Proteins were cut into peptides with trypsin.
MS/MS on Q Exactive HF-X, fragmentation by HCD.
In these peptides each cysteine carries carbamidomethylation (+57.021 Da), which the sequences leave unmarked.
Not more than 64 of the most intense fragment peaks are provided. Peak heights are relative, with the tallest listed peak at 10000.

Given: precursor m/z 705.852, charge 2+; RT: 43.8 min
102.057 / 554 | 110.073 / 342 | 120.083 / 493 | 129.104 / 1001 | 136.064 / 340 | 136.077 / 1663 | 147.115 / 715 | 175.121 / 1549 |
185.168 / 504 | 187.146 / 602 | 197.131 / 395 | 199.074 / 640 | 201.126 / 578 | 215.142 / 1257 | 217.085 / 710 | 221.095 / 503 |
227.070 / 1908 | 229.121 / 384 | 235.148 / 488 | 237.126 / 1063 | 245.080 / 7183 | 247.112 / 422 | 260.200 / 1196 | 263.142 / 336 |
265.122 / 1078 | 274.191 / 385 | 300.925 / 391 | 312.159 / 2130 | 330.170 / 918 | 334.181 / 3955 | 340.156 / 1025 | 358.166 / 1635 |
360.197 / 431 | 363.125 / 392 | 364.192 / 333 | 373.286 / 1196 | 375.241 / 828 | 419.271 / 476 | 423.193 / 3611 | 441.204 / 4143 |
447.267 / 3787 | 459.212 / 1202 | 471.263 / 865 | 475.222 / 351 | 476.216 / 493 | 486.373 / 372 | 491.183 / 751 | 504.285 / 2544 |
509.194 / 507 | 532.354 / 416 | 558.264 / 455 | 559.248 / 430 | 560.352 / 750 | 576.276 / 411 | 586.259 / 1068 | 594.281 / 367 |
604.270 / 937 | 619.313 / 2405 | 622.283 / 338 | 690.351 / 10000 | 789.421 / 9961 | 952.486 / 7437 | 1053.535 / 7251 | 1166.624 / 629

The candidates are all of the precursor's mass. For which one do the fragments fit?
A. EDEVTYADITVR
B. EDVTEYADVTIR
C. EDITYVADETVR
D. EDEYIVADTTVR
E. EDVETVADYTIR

C fits best.

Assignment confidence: firm
Fragment annotation: a1 = 102.057 | immonium Y = 136.077 | y1 = 175.121 | internal-IT-CO = 187.146 | internal-IT-H2O = 197.131 | internal-TV = 201.126 | internal-IT = 215.142 | a2 = 217.085 | b2-H2O = 227.070 | internal-DI = 229.121 | internal-YV-CO = 235.148 | internal-TY-CO = 237.126 | b2 = 245.080 | internal-TY-H2O = 247.112 | internal-YV = 263.142 | internal-TY = 265.122 | y2 = 274.191 | a3 = 330.170 | internal-YVA = 334.181 | b3-H2O = 340.156 | b3 = 358.166 | internal-TYV = 364.192 | y3 = 375.241 | b4-H2O = 441.204 | b4 = 459.212 | y4 = 504.285 | a5 = 594.281 | b5-H2O = 604.270 | y5 = 619.313 | b5 = 622.283 | y6 = 690.351 | y7 = 789.421 | y8 = 952.486 | y9 = 1053.535 | y10 = 1166.624